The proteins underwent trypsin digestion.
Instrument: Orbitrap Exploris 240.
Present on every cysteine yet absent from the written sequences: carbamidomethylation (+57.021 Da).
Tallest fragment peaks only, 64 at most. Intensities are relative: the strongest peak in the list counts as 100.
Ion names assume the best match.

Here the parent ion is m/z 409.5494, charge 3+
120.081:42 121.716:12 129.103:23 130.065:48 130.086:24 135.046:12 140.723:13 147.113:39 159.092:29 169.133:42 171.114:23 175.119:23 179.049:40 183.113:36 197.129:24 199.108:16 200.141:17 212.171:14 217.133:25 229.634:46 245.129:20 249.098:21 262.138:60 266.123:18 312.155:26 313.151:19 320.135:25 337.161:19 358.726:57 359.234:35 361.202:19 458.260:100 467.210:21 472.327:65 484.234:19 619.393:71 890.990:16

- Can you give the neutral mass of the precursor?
  1225.626 Da, where the mass equals 3 times (m/z − 1.00728).

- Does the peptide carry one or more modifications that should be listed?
  Nope.

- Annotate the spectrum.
  147.113 y1, 262.138 y2, 361.202 y3, 458.260 y4, 229.634 y4²⁺, 266.123 b2, 337.161 b3, 484.234 b4, 129.103 y1-H2O, 130.086 y1-NH3, 249.098 b2-NH3, 320.135 b3-NH3, 467.210 b4-NH3, 169.133 int(VP-CO), 197.129 int(VP), 312.155 int(PVD), 120.081 imm F, 159.092 imm W

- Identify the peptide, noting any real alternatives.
  QHAFWVPVDK
Posterior probability: 0.99
Alternatives: none in contention